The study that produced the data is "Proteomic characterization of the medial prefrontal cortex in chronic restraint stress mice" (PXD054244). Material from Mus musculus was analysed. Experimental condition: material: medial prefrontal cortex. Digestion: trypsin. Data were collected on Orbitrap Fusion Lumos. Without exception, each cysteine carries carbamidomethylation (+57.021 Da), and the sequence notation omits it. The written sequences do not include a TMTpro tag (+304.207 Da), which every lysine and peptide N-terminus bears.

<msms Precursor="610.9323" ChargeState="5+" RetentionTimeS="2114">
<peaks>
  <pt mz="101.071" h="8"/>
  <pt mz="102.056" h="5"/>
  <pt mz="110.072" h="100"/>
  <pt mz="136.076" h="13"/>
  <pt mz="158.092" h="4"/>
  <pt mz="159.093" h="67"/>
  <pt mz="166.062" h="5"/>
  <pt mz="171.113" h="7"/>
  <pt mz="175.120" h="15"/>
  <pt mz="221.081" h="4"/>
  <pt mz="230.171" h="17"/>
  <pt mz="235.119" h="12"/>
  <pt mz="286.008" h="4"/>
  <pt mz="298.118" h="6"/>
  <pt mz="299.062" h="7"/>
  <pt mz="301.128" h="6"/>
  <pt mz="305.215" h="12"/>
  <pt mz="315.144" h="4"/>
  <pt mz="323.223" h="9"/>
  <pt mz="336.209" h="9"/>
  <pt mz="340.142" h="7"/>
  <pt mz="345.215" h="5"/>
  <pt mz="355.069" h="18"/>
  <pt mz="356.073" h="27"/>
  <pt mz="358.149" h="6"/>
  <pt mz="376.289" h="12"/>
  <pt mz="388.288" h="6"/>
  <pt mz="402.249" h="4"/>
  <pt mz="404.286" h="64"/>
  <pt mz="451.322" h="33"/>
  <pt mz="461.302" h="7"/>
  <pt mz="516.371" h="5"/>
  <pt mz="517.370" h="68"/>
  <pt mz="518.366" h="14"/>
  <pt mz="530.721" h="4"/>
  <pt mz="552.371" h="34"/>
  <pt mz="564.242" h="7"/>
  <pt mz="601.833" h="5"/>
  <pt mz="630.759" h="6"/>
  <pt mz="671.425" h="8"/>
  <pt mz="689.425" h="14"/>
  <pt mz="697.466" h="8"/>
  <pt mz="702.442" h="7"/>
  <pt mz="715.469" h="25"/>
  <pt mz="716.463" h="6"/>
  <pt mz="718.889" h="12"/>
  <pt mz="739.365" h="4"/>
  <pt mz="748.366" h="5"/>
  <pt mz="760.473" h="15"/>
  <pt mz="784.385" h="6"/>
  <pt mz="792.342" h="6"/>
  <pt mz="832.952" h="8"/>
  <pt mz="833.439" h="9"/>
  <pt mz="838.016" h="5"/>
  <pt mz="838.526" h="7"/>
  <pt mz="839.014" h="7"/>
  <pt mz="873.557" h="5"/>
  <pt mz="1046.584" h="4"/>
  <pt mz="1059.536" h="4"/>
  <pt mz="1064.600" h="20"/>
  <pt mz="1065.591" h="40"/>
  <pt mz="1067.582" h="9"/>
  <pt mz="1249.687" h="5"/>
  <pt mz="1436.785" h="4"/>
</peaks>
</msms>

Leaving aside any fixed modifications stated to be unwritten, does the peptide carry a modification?
None.

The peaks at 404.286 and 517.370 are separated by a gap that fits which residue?
A residue mass of 113.084, that of leucine or isoleucine (L/I), matches the observed gap of 113.084.

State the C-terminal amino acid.
Lysine, written K.

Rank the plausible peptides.
1. VLPTWQGYHPMPHEAEIAHTK, probability 99%

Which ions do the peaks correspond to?
110.07 is Imm-H, 517.37 is b2, 159.09 is Imm-W, 404.29 is b1, 552.37 is y2, 451.32 is y1, 715.47 is b4, 760.47 is y4, 689.43 is y3, 136.08 is Imm-Y, 235.12 is int HP, 376.29 is a1, 305.22 is cleaved tag, 718.89 is y10++, 336.21 is y3-H2O++, 697.47 is b4-H2O, 832.95 is y12++, 671.43 is y3-H2O, 101.07 is Imm-Q, 564.24 is int PHEAE, 301.13 is int YH, 345.22 is y3++, 601.83 is y8++, 1249.69 is b8, 102.06 is Imm-E, 873.56 is y5, 1436.79 is y10, 315.14 is int WQ

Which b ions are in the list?
b1, b2, b4 and b8.

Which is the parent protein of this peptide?
CBP80/20-dependent translation initiation factor (Ctif, Q6PEE2), residues 164 to 184.

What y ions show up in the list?
y1, y2, y3, y4, y5, y8, y10 and y12.